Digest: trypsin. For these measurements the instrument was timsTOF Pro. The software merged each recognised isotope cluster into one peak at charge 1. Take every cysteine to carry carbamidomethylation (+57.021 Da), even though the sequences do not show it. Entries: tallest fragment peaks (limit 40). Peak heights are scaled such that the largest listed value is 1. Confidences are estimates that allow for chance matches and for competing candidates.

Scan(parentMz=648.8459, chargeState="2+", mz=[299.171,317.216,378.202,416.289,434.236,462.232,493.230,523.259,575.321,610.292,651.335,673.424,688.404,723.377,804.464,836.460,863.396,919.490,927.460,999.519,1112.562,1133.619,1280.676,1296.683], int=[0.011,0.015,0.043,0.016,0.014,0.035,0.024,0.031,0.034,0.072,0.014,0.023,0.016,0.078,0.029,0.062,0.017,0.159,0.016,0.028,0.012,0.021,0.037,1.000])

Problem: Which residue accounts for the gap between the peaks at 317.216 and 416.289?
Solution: Measured gap 99.073 versus residue mass 99.068: a match to valine (V).

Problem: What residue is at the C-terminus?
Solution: Lysine, written K.

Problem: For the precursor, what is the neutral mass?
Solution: The expression (m/z − 1.00728) × 2 evaluates to 1295.677 Da.

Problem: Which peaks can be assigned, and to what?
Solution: 317.216 is y3, 416.289 is y4, 673.424 is y7, 804.464 is y8, 919.490 is y9, 1133.619 is y10, 378.202 is b2, 493.230 is b3, 863.396 is b7-H2O, 1296.683 is parent

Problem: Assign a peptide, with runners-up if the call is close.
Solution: YK[hydroxyisobutyryl]DMGTVVLGK - highly likely

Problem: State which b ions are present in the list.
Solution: b2 and b3.

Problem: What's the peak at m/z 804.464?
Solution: Assignment for m/z 804.464: y8, i.e. the last 8 residues (MGTVVLGK), charge 1+.

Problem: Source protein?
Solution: Eukaryotic peptide chain release factor GTP-binding subunit ERF3B (Gspt2, Q149F3), residues 443 to 453 (shared; other genes: 1).